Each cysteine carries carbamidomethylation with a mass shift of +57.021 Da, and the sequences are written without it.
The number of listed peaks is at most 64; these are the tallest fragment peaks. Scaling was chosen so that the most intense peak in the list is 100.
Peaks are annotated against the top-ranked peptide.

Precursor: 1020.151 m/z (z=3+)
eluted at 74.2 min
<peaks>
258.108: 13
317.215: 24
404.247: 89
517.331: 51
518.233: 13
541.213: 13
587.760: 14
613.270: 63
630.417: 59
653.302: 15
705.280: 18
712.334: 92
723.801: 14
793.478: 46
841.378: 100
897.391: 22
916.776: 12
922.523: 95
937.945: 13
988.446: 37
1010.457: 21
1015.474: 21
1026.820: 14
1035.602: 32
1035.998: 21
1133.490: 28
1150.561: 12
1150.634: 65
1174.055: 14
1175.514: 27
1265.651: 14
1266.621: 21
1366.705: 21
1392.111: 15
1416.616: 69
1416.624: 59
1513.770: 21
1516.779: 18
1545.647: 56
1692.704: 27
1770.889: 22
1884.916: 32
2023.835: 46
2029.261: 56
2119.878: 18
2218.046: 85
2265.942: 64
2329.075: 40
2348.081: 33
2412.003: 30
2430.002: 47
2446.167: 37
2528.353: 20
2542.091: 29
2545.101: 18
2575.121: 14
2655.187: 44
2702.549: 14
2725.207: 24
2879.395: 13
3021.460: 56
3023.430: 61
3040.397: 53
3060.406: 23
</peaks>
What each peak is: {"841.378": "b7", "922.523": "y8", "712.334": "b6", "404.247": "y4", "2218.046": "y19", "1416.616": "b12", "1150.634": "y10", "2265.942": "b19", "613.270": "b5", "630.417": "y6", "1545.647": "b13", "517.331": "y5", "793.478": "y7", "2023.835": "b17", "2655.187": "b22", "2329.075": "y20-H2O", "2446.167": "y21", "988.446": "b8", "1035.602": "y9", "1884.916": "y16", "2412.003": "b20-NH3", "2542.091": "b21", "1133.490": "b19^2", "1692.704": "b14", "317.215": "y3", "2725.207": "b23-NH3", "1770.889": "y15", "897.391": "b15^2", "1513.770": "y13", "1366.705": "y12", "1035.998": "y18^2", "2119.878": "b18-NH3", "587.760": "b10^2", "1265.651": "y11", "1174.055": "y20^2", "258.108": "internal QE"}
Leading candidate: HFNDVVEFGENQEFTDDIEYLLSGLK, probability 99%
Modified residues: none
Formula: C138H200N32O47
Intensity explained: 68%
Protein: Wings apart-like protein homolog (WAPL, Q7Z5K2)
Species: Homo sapiens
Measured neutral mass: 3057.431 Da

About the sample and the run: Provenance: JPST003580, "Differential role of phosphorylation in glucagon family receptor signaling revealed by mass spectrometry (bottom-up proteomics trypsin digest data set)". Taxon: Homo sapiens. Protease for the digest: trypsin.